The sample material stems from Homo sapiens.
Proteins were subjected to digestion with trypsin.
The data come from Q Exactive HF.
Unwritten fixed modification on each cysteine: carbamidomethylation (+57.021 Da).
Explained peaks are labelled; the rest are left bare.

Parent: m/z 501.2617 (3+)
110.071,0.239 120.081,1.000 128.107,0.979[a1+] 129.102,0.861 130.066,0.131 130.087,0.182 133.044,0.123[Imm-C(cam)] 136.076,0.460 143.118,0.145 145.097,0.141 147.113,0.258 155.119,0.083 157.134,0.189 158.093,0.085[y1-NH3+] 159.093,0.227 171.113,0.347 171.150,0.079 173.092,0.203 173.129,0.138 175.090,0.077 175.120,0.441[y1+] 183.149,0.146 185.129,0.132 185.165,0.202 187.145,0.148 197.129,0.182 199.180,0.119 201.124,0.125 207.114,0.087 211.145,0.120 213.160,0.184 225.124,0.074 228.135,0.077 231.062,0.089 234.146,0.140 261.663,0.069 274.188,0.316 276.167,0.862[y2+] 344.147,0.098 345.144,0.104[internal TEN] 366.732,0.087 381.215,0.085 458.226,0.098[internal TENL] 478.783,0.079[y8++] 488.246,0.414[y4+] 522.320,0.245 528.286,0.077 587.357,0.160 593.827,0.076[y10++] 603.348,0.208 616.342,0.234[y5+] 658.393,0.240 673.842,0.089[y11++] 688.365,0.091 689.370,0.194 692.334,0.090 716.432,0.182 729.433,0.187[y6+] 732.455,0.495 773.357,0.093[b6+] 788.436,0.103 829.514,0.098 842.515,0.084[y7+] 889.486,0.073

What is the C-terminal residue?
Arginine, symbol R.

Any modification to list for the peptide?
Yes, it bears acetylation on the N-terminus.

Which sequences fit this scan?
[Acetyl]-LCTENLLKPDTR
Conf.: 90%